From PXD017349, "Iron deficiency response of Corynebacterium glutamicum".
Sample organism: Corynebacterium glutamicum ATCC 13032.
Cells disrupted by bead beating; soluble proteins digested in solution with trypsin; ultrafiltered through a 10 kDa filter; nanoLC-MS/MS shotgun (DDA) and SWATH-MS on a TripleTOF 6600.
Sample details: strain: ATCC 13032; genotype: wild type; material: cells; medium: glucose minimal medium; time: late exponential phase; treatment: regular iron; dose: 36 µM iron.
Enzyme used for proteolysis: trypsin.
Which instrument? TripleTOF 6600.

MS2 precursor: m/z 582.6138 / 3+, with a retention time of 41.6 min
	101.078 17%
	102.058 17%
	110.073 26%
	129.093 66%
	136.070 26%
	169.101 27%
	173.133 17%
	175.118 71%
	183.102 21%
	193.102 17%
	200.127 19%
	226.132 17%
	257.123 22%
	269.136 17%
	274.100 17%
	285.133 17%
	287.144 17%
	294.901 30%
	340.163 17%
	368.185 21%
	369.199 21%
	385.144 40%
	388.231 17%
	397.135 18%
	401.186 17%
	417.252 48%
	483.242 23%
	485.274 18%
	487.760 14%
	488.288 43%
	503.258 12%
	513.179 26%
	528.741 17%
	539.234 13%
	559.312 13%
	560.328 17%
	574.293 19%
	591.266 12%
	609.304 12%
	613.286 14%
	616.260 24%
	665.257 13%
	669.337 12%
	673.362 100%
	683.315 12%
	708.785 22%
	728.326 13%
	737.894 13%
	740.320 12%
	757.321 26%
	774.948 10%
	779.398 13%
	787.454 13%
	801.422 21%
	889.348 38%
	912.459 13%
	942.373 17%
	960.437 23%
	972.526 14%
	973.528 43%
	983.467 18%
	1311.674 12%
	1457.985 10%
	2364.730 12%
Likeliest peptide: KDDQEGTDAINAALER (confidence 0.99)
Mods: none
Mass error: -1.8 ppm
Explained intensity: 27%
Bond coverage: 8 of 15
Protein match: Glutamate-binding protein GluB (gluB, P48242)
Protein positions: 244-259
Annotated peaks: 175.118 y1, 257.123 int(NAA), 417.252 y3, 488.288 y4, 559.312 y5, 616.260 b5, 673.362 y6, 889.348 b8, 942.373 b9-H2O, 972.526 y9